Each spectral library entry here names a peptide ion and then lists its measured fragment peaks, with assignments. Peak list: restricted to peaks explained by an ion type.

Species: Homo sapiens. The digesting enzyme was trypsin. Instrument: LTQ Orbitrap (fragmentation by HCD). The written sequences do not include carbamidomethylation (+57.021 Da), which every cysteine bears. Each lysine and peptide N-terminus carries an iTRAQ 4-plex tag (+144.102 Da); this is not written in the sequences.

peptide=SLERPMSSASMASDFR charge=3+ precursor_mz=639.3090
<pre>
(112.086 4) R-NH3 immonium
(120.081 17) F immonium
(145.108 7) tag ion
(157.108 6) y1-H2O
(158.092 13) y1-NH3
(175.119 26) y1
(204.150 2) a1
(232.144 3) b1
(304.177 4) y2-H2O
(305.161 18) y2-NH3
(322.187 100) y2
(345.227 2) b2
(355.702 2) b5-NH3 2+
(474.271 6) b3
(516.769 6) b8 2+
(524.245 2) y4
(552.289 3) b9 2+
(552.788 3) b9 2+ M+1
(586.799 6) b10-H2O 2+
(595.284 7) y5
(595.804 9) b10 2+
(596.302 10) b10 2+ M+1
(613.345 7) b4-NH3
(630.369 3) b4
(633.636 4) p-NH3 3+
(652.320 3) b11-H2O 2+
(652.818 4) b11-NH3 2+
(661.322 4) b11 2+
(661.821 5) b11 2+ M+1
(696.844 4) b12 2+
(697.342 6) b12 2+ M+1
(726.324 3) y6
(788.862 2) b14-H2O 2+
(789.368 3) b14-NH3 2+
(797.872 11) b14 2+
(798.371 20) b14 2+ M+1
(813.357 4) y7
</pre>
Reliability: very strong, 99%